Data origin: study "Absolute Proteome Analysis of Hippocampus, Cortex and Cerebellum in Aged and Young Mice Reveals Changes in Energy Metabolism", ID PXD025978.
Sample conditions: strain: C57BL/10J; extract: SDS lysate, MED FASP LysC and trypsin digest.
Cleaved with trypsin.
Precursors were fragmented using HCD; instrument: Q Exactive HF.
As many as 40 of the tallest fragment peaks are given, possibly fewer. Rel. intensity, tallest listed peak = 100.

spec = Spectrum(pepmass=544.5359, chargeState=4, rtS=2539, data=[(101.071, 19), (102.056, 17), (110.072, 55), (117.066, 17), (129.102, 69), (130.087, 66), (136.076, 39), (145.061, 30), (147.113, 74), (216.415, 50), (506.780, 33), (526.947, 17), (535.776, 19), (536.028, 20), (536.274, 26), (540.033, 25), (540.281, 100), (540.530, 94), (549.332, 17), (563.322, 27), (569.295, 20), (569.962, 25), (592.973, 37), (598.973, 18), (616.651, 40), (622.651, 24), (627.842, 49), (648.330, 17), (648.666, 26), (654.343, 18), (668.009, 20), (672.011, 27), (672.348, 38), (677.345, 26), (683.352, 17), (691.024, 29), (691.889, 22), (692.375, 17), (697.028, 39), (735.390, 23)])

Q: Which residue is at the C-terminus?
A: Lysine, written K.

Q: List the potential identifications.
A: RELRSELAGIEQSHTSAYK
Assignment confidence: confident, 99%

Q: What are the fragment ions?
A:
imm. Q	101.07
imm. E	102.06
imm. H	110.07
y(1)-18	129.10
y(1)-17	130.09
imm. Y	136.08
y(1)	147.11
b(9)^2	506.78
b(14)^3	536.27
precursor-18^4	540.03
precursor-17^4	540.28
precursor-17^4 13C	540.53
b(10)^2	563.32
y(5)	569.30
b(15)^3	569.96
y(16)^3	592.97
b(16)^3	598.97
b(17)^3	622.65
b(11)^2	627.84
b(12)-17^2	683.35
b(13)^2	735.39

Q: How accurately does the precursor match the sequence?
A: The mass error is +3.0 ppm, as the calculated m/z is 544.5343.

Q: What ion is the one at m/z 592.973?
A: Ion y(16)^3 is the peak at m/z 592.973: the last 16 residues (RSELAGIEQSHTSAYK), charge 3+.